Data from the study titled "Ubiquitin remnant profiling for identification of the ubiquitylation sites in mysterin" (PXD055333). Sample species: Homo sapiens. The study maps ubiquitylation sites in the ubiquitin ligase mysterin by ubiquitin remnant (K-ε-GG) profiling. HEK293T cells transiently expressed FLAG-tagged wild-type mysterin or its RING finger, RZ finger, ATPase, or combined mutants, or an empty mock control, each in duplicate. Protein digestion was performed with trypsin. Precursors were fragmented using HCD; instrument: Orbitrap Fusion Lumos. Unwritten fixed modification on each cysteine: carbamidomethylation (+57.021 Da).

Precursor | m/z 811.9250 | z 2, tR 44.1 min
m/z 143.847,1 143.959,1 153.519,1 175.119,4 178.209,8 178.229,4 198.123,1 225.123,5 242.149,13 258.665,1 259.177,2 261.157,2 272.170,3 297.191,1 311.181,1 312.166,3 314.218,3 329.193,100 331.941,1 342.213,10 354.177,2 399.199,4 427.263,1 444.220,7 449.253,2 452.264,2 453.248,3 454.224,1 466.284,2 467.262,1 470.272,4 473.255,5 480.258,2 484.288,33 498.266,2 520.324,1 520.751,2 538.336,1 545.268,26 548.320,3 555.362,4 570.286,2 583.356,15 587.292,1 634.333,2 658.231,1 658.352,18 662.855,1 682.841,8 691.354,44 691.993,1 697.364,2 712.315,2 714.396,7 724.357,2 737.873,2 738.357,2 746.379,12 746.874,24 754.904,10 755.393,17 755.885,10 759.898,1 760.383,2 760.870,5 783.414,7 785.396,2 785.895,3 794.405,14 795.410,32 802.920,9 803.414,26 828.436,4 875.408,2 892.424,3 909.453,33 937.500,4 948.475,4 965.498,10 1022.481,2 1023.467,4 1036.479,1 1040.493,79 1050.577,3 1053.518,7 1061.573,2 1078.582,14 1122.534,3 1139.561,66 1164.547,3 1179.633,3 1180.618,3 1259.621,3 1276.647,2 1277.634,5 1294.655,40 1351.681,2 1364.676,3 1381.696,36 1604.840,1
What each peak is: 175.119 (y1 +R) | 272.170 (y2 +P) | 329.193 (y3 +G) | 444.220 (y4 +D) | 545.268 (y5 +T) | 658.352 (y6 +I) | 795.410 (y7 +H) | 909.453 (y8 +N) | 1040.493 (y9 +M) | 520.751 (y9++) | 1139.561 (y10 +V) | 570.286 (y10++) | 1381.696 (y11 +K(gg)) | 691.354 (y11++) | 242.149 (b2 +LQ) | 484.288 (b3 +K(gg)) | 583.356 (b4 +V) | 714.396 (b5 +M) | 828.436 (b6 +N) | 965.498 (b7 +H) | 1078.582 (b8 +I) | 1179.633 (b9 +T) | 1294.655 (b10 +D) | 1351.681 (b11 +G) | 311.181 (y3-H2O) | 312.166 (y3-NH3) | 892.424 (y8-NH3) | 1022.481 (y9-H2O) | 1023.467 (y9-NH3) | 1122.534 (y10-NH3) | 1364.676 (y11-NH3) | 682.841 (y11-NH3++) | 746.379 (y12-H2O++) | 746.874 (y12-NH3++) | 225.123 (b2-NH3) | 467.262 (b3-NH3) | 697.364 (b5-NH3) | 948.475 (b7-NH3) | 1276.647 (b10-H2O) | 1277.634 (b10-NH3) | 555.362 (a4) | 937.500 (a7) | 802.920 (p-H2O++) | 803.414 (p-NH3++) | 314.218 (internal-K(gg)V-CO) | 342.213 (internal-K(gg)V) | 470.272 (internal-QK(gg)V) | 473.255 (internal-K(gg)VM)
Call: LQK(gg)VMNHITDGPR (firm)
Elemental formula: C68H115N23O21S
Calculated mass: 1621.8359 Da
Precursor mass error: -0.3 ppm
Intensity explained: 82%
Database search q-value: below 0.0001
Protein: E3 ubiquitin-protein ligase RNF213 (RNF213, Q63HN8)
Taxon: Homo sapiens
Order not shown by the fragments: L1-Q2